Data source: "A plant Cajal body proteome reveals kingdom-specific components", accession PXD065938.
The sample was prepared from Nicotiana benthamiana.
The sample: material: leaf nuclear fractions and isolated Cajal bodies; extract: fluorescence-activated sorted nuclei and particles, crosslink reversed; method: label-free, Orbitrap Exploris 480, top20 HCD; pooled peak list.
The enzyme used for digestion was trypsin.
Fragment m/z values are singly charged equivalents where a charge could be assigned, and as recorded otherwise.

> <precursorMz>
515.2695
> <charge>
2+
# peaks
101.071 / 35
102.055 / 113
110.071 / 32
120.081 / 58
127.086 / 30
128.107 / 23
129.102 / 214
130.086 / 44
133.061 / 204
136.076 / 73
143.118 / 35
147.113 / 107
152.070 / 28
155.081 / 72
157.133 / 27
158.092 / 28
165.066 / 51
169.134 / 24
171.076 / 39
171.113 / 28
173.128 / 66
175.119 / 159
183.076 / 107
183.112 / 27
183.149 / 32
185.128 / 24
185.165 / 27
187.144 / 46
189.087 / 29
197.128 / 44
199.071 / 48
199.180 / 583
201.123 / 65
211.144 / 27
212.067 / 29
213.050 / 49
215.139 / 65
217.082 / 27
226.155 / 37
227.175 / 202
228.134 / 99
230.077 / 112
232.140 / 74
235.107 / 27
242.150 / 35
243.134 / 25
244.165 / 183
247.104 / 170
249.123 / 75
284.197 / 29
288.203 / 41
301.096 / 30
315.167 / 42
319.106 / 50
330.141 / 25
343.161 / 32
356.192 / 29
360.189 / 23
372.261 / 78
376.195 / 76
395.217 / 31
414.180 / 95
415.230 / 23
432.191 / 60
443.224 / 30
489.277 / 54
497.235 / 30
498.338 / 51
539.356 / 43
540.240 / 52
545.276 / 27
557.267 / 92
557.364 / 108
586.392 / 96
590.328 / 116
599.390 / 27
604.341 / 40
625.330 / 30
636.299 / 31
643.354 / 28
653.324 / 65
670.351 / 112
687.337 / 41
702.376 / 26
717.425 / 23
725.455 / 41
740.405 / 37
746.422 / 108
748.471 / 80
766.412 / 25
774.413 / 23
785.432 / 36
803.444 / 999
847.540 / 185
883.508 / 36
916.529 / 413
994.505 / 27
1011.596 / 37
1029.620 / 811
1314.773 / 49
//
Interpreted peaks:
133.061 → y1
247.104 → y2
360.189 → y3
228.134 → b2
356.192 → b3
443.224 → b4
557.267 → b5
670.351 → b6
230.077 → y2-NH3
343.161 → y3-NH3
540.240 → b5-NH3
653.324 → b6-NH3
766.412 → b7-NH3
415.230 → a4
101.071 → immonium Q
Call: INQSNLLNN 90%
Modified residues: none
Elemental formula: C42H72N14O16
Monoisotopic mass: 1028.5251 Da
Precursor error: -0.6 ppm
Matched intensity: 13%
Bond coverage: 7 of 8
Protein match: NAD(P)H-quinone oxidoreductase subunit 4L, chloroplastic (ndhE, Q3C1Q2)
Residues: 93-101